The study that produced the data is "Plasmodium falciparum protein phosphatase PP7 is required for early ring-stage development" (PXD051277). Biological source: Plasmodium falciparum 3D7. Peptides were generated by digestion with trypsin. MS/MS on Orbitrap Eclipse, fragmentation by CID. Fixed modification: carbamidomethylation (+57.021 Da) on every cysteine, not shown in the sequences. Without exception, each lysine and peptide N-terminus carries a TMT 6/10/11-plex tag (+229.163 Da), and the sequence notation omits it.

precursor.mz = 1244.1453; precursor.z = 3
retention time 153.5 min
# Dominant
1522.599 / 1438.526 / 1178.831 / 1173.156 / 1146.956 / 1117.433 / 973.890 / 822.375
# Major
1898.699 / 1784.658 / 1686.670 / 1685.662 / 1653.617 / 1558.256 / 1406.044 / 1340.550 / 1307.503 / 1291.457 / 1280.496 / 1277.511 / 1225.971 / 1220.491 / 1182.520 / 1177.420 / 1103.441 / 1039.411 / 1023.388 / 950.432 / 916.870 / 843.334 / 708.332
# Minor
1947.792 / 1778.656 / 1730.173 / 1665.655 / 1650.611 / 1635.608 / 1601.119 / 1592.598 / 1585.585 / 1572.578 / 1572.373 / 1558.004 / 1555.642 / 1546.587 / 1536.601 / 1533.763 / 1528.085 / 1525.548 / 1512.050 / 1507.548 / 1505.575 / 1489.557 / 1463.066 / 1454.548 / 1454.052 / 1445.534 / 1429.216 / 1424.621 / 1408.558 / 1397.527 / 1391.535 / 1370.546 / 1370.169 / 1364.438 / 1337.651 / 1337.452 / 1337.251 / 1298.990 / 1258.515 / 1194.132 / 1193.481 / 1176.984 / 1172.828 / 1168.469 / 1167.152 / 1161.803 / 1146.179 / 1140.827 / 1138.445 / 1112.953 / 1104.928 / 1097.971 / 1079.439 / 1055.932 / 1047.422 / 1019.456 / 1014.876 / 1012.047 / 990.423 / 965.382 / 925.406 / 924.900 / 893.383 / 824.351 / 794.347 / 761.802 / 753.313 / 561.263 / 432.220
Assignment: S[+79.9663]QNNAS[+79.9663]GENFSQMNFYNQYS[+79.9663]GANFEQER
Certainty: 99%
Modified residues: phosphorylation on S1, phosphorylation on S6 and phosphorylation on S20
Molecular formula: C145[13C]4H216N42[15N]O62P3S
Precursor mass error: +0.8 ppm
Explained intensity: 62%
Protein: Inner membrane complex protein 1c, putative (PF3D7_1003600, Q8IK01)
Position in protein: 220-247
Protein's organism: Plasmodium falciparum
Measured neutral mass: 3729.414 Da
Fragment annotation:
432.220,y3+
561.263,y4+
708.332,y5+
822.375,y6+
950.432,y8+
1117.433,y9+
1280.496,y10+
1408.558,y11+
1522.599,y12+
761.802,y12++
1685.662,y13+
843.334,y13++
916.870,y14++
973.890,y15++
1039.411,y16++
1103.441,y17++
1146.956,y18++
1220.491,y19++
1277.511,y20++
1370.546,y22++
1454.052,y23++
1489.557,y24++
1546.587,y25++
753.313,b4+
824.351,b5+
1177.420,b8+
1291.457,b9+
1438.526,b10+
1525.548,b11+
1653.617,b12+
1784.658,b13+
1898.699,b14+
1019.456,y9-H3PO4+
1182.520,y10-H3PO4+
1391.535,y11-NH3+
1424.621,y12-H3PO4+
1505.575,y12-NH3+
794.347,y13-H3PO4++
924.900,y15-H3PO4++
965.382,y15-NH3++
990.423,y16-H3PO4++
1097.971,y18-H3PO4++
1138.445,y18-NH3++
1445.534,y23-NH3++
1079.439,b8-H3PO4+
1193.481,b9-H3PO4+
1340.550,b10-H3PO4+
1507.548,b11-H2O+
1555.642,b12-H3PO4+
1635.608,b12-H2O+
1686.670,b13-H3PO4+
1947.792,b15-H3PO4+
925.406,y15-H3PO4++ iso1
1454.548,y23++ iso1